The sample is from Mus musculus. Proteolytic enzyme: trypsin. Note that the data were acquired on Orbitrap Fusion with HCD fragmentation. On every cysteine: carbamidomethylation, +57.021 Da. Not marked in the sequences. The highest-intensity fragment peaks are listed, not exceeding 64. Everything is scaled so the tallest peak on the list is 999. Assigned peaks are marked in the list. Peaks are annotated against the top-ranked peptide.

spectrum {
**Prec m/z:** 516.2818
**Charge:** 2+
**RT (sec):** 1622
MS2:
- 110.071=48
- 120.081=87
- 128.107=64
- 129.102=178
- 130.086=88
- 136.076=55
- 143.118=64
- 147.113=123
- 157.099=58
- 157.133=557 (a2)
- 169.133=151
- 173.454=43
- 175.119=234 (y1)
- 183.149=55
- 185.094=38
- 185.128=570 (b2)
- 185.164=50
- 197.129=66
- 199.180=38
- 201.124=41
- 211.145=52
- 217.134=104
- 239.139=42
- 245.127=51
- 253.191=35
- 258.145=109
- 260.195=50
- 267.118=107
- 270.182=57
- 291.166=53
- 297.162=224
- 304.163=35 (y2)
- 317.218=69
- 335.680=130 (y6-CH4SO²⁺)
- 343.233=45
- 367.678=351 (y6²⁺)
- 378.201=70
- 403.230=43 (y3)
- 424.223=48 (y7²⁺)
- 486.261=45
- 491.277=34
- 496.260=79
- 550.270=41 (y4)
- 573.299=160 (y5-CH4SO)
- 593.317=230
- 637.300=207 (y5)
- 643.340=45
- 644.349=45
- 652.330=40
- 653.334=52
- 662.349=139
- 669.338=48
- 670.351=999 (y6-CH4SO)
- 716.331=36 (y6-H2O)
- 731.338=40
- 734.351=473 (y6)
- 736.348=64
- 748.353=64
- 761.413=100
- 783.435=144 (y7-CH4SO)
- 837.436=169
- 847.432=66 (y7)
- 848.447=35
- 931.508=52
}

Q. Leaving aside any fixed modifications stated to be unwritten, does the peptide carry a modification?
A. Yes, the peptide is modified: oxidation on M6.

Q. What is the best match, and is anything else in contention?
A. ALLPSM[+15.9949]VER (prob. 99%)

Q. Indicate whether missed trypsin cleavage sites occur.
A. Missed sites: 0.

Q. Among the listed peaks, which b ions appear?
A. b2.

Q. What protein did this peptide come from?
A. Dehydrogenase/reductase SDR family member 7B (Dhrs7b, Q99J47), residues 174 to 182.

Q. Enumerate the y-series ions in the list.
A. y1, y2, y3, y4, y5, y6 and y7.